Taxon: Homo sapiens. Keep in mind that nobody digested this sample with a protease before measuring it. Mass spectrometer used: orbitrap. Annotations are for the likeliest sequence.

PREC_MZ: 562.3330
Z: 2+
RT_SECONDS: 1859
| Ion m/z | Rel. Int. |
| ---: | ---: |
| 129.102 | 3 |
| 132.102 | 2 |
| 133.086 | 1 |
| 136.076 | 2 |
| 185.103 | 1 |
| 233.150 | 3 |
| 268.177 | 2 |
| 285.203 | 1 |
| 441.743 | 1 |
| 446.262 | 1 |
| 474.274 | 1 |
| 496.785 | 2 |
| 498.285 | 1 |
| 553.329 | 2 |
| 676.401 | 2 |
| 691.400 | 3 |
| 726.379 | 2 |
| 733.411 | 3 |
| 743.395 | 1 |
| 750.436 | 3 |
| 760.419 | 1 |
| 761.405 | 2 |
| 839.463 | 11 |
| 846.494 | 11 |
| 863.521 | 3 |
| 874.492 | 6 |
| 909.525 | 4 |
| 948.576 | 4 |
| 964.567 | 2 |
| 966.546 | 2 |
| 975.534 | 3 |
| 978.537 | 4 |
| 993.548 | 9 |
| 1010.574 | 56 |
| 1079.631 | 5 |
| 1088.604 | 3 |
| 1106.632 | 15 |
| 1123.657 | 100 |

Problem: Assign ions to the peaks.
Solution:
y1	132.10
imm. Y	136.08
y2	233.15
b2-NH3	268.18
b2	285.20
b7 2+	446.26
b8 2+	496.79
y8 2+	498.29
p-H2O 2+	553.33
y6	676.40
b5	691.40
b6-H2O	760.42
b6-NH3	761.41
y7	839.46
b7-NH3	874.49
b8-NH3	975.53
y8-NH3	978.54
p	1123.66

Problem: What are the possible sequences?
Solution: KRYSRSLTI
P(correct): 0.99

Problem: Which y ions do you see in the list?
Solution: y1, y2, y6, y7 and y8.